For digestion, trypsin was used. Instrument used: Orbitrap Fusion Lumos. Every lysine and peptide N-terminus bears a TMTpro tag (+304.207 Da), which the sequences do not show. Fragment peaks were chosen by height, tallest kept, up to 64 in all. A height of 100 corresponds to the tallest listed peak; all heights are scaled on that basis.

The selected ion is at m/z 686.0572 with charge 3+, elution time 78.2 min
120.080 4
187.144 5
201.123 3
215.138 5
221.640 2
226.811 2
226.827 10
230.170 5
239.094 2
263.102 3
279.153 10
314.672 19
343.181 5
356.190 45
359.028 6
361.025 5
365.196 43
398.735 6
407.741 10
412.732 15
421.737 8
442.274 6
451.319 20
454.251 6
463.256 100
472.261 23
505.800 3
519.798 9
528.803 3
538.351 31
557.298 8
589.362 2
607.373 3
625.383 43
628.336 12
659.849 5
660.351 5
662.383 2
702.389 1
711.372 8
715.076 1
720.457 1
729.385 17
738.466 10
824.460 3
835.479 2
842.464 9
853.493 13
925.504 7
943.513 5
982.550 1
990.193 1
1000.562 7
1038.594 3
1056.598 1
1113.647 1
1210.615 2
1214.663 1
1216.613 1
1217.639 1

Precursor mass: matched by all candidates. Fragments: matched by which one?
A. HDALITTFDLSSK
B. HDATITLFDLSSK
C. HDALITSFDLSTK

B, i.e. HDATITLFDLSSK. b and y ion matches: 15 for A, 22 for B and 7 for C.

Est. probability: 99%
Peaks accounted for:
ion	m/z
y1	451.32
y2	538.35
y3	625.38
y4	738.47
y5	853.49
y6	1000.56
y7	1113.65
b1	442.27
b1^2+	221.64
b2	557.30
b2^2+	279.15
b3	628.34
b3^2+	314.67
b4	729.39
b4^2+	365.20
b5	842.46
b5^2+	421.74
b6	943.51
b6^2+	472.26
b7	1056.60
b7^2+	528.80
b9^2+	659.85
y3-H2O	607.37
y4-H2O	720.46
y5-H2O	835.48
y6-H2O	982.55
b4-H2O	711.37
b4-H2O^2+	356.19
b5-H2O	824.46
b5-H2O^2+	412.73
b6-H2O	925.50
b6-H2O^2+	463.26
b7-H2O	1038.59
b7-H2O^2+	519.80
internal TI-CO	187.14
internal LS	201.12
internal TI	215.14
internal FD	263.10
F immonium	120.08
b9^2+ iso1	660.35